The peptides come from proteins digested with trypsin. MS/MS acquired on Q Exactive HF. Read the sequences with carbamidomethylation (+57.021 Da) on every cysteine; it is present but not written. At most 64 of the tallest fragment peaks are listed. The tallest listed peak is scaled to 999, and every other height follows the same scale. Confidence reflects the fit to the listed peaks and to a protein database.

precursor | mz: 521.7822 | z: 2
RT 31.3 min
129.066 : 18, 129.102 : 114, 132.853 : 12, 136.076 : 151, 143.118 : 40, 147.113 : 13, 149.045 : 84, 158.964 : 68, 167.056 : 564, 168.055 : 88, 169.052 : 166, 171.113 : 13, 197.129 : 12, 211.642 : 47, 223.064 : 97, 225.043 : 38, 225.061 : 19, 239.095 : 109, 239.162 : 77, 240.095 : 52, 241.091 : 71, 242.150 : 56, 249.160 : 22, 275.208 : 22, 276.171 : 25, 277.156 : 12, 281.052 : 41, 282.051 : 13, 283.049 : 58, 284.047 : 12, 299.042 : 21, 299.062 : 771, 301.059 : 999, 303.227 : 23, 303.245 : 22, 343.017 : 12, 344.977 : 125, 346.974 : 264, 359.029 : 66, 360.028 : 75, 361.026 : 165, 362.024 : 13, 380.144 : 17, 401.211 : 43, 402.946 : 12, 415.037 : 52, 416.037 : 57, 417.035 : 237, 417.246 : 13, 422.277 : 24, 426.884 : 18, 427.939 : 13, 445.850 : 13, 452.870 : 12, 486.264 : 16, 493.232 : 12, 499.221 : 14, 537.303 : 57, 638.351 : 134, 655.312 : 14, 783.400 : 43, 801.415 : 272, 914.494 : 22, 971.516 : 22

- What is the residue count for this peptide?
  A total of 9 residues.

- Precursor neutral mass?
  (m/z − 1.00728) × 2 = 1041.550 Da.

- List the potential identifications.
  AGIYTDFKK
Estimated probability: 0.99

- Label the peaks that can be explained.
  147.113: y(1) | 275.208: y(2) | 422.277: y(3) | 537.303: y(4) | 638.351: y(5) | 801.415: y(6) | 401.211: y(6)²⁺ | 914.494: y(7) | 971.516: y(8) | 486.264: y(8)²⁺ | 129.066: b(2) | 242.150: b(3) | 129.102: y(1)-H2O | 783.400: y(6)-H2O | 136.076: immonium Y

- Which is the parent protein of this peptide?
  Small ribosomal subunit protein bS21 (rpsU, P48949), residues 26 to 34.